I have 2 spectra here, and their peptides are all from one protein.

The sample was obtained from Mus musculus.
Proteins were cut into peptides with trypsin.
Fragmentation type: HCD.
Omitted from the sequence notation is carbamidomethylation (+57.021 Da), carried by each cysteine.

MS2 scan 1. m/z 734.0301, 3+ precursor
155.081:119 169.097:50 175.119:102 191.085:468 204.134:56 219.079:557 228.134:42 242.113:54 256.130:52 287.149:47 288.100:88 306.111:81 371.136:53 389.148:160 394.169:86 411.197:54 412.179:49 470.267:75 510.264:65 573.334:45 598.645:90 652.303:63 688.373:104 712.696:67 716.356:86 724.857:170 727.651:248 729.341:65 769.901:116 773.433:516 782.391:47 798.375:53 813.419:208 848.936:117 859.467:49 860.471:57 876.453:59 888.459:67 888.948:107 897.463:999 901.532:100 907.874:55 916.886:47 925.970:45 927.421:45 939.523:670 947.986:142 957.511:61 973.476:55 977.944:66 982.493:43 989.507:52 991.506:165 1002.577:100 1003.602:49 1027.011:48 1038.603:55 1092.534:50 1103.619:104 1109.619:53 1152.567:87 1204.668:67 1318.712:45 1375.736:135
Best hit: M(ox)ASTPASYGNTTTKPMGLLSR - 0.99
Marked peaks: 155.081: b2-64; 169.097: internal PA; 175.119: y1; 191.085: a2; 219.079: b2; 242.113: b3-64; 256.130: internal PAS; 288.100: b3-18; 306.111: b3; 389.148: b4-18; 688.373: y13^2; 712.696: precursor-64^3; 769.901: y14^2; 773.433: y7; 813.419: y15^2; 848.936: y16^2; 888.459: y17-18^2; 888.948: y17-17^2; 897.463: y17^2; 901.532: y8; 947.986: y18^2; 982.493: y19-18^2; 991.506: y19^2; 1002.577: y9; 1027.011: y20^2; 1103.619: y10; 1204.668: y11; 1318.712: y12; 1375.736: y13

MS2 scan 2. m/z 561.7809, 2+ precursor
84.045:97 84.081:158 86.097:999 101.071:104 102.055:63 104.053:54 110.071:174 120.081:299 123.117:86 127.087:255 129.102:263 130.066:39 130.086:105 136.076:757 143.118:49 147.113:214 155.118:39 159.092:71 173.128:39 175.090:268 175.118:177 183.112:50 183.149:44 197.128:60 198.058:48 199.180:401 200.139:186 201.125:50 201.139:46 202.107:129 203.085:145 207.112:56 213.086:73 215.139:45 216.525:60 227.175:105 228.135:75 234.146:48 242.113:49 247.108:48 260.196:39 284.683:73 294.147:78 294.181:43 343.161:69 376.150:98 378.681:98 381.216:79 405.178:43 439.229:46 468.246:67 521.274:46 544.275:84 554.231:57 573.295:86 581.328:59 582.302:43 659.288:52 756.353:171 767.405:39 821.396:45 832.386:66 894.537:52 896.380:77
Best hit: ILDNLMEM(ox)K - 0.98
Marked peaks: 84.045: imm(E-18); 84.081: imm(K-17); 86.097: imm(L/I); 102.055: imm(E); 104.053: imm(M); 129.102: y1-18; 130.086: y1-17; 147.113: y1; 199.180: a2; 227.175: b2; 294.147: y2; 343.161: internal LDN; 405.178: y3-18; 554.231: y4; 832.386: y7-64; 896.380: y7

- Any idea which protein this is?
  Sec1 family domain-containing protein 1 (Scfd1, Q8BRF7).

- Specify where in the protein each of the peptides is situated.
  MASTPASYGNTTTKPMGLLSR (499-519), ILDNLMEMK (547-555).

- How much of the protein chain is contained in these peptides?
  30 of 639 residues; coverage 5%.